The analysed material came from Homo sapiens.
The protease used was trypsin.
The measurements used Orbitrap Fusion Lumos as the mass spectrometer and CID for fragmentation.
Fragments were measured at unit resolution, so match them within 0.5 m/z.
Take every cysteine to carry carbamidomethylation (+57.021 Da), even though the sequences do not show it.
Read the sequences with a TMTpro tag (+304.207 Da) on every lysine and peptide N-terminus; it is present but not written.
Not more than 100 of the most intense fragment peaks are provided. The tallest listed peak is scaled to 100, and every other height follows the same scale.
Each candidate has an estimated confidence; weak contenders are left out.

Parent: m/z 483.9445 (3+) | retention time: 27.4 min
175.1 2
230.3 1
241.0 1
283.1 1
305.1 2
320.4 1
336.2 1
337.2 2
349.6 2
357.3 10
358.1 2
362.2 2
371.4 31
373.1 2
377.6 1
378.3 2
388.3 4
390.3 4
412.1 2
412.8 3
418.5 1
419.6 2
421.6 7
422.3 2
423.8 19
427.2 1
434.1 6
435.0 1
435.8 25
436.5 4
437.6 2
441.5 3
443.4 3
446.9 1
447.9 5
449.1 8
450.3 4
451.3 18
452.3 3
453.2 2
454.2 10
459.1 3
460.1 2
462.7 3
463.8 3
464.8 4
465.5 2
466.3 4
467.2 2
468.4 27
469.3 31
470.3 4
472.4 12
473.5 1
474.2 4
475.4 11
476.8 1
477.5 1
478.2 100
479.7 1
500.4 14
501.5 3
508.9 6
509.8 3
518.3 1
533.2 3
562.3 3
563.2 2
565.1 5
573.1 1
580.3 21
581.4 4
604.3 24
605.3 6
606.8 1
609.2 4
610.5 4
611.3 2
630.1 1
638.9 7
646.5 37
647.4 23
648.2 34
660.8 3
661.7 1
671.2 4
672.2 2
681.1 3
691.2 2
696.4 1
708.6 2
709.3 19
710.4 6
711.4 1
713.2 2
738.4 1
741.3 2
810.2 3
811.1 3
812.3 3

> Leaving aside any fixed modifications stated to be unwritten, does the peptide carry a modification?
No.

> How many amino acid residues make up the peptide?
The peptide is 7 residues long.

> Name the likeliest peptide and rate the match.
EVAHEEK
Confidence in the match: 0.99
Other possibilities: -

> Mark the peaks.
451.3,y1
580.3,y2
709.3,y3
423.8,y4^2+
533.2,b2
604.3,b3
371.4,b4^2+
435.8,b5^2+
500.4,b6^2+
562.3,y2-H2O
478.2,precursor-H2O^3+
452.3,y1 isotope
581.4,y2 isotope
605.3,b3 isotope
710.4,y3 isotope

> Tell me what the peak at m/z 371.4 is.
m/z: 371.4 | Ion: b4^2+ | Description: the first 4 residues (EVAH), charge 2+

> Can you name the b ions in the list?
b2, b3, b4, b5 and b6.

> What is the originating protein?
A-kinase anchor protein 13 (AKAP13, Q12802), residues 2290 to 2296.